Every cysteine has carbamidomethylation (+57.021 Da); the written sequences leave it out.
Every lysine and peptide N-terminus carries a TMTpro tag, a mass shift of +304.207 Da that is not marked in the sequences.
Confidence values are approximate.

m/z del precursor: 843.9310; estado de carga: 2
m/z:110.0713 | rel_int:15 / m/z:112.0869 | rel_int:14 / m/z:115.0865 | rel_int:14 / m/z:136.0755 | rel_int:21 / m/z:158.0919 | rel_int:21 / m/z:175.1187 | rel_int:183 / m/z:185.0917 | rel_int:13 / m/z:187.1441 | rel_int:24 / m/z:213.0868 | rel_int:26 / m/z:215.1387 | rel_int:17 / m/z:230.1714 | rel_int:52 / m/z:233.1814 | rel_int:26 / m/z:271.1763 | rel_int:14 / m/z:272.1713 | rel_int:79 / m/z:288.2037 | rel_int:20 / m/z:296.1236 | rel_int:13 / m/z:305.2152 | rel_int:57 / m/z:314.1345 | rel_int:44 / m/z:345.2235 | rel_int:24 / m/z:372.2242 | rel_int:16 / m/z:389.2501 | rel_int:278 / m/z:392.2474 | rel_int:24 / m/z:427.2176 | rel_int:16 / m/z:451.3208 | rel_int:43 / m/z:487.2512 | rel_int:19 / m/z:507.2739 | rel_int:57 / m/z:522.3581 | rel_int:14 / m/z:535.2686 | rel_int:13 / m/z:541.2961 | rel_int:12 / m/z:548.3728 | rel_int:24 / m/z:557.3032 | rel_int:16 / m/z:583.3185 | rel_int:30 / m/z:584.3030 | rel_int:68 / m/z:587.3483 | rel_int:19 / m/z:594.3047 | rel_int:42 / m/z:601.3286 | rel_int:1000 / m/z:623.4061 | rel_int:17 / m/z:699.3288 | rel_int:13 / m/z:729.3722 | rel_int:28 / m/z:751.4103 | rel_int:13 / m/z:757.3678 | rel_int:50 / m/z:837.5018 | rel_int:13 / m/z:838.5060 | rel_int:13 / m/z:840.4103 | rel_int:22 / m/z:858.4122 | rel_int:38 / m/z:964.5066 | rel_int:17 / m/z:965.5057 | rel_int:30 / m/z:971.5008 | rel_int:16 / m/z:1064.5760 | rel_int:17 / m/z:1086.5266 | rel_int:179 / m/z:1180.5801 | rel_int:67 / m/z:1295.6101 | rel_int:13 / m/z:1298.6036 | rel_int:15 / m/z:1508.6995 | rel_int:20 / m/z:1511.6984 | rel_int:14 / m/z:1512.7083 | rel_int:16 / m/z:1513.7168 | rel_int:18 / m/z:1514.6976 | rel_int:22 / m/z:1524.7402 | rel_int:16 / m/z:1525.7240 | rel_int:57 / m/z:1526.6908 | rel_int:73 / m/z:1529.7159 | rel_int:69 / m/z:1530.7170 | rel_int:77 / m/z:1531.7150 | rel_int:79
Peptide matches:
#1 SDSYTLDPDTLR 0.99
Formula: C66[13C]7H116N16[15N]2O27
Precursor error: +2.5 ppm
Backbone bonds with an ion: 10 of 11
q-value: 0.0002
Precursor neutral mass: 1685.847 Da
Order taken from the database: P8-D9
Ion assignments: 112.09 [imm(R-NH3)] | 136.08 [imm(Y)] | 158.09 [y1-NH3] | 175.12 [y1] | 185.09 [DP-CO internal] | 187.14 [TL-CO internal] | 213.09 [DP internal] | 215.14 [TL internal] | 271.18 [y2-NH3] | 288.20 [y2] | 296.12 [PDT-H2O internal] | 305.22 [tag ion] | 314.13 [PDT internal] | 372.22 [y3-NH3] | 389.25 [y3] | 392.25 [b1] | 427.22 [TLDP internal] | 487.25 [y4-NH3] | 507.27 [b2] | 583.32 [y5-H2O] | 584.30 [y5-NH3] | 594.30 [b3] | 601.33 [y5] | 699.33 [y6-NH3] | 729.37 [a4] | 757.37 [b4] | 840.41 [b5-H2O] | 858.41 [b5] | 971.50 [b6] | 1086.53 [b7] | 1180.58 [y10] | 1295.61 [y11] | 1298.60 [b9]

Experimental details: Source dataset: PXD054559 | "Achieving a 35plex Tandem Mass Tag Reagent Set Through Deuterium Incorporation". Sample species: Homo sapiens. The peptides come from proteins digested with trypsin. Ions fragmented via HCD.